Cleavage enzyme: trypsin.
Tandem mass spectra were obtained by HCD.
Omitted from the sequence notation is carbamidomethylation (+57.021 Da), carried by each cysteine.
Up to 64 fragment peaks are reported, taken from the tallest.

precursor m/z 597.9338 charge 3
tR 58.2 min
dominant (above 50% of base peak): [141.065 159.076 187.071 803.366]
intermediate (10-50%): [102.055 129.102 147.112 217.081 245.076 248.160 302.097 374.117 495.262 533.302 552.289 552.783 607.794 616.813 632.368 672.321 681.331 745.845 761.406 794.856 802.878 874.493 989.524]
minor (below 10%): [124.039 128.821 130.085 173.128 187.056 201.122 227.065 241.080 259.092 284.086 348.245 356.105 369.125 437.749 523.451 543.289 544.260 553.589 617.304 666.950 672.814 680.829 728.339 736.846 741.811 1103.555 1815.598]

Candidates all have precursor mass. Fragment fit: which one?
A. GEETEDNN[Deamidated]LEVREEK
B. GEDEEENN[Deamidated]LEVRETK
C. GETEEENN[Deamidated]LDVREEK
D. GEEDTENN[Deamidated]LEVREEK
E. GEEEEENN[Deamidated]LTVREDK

Chosen: B (GEDEEENN[Deamidated]LEVRETK).

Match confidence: very strong
Peak labels: {"187.071": "b2", "803.366": "y13++", "159.076": "a2", "245.076": "ED internal", "552.289": "y9++", "681.331": "y11++", "745.845": "y12++", "874.493": "y7", "616.813": "y10++", "102.055": "immonium E", "248.160": "y2", "989.524": "y8", "672.321": "y11-H2O++", "302.097": "b3", "761.406": "y6", "495.262": "y8++", "374.117": "EDE internal", "129.102": "y1-H2O", "147.112": "y1", "607.794": "y10-H2O++", "632.368": "y5", "217.081": "ED-CO internal", "533.302": "y4", "794.856": "y13-NH3++", "437.749": "y7++", "672.814": "y11-NH3++", "736.846": "y12-H2O++", "227.065": "ED-H2O internal", "130.085": "y1-NH3", "1103.555": "y9", "259.092": "EE internal", "284.086": "b3-H2O", "241.080": "EE-H2O internal", "543.289": "y9-H2O++", "356.105": "EDE-H2O internal"}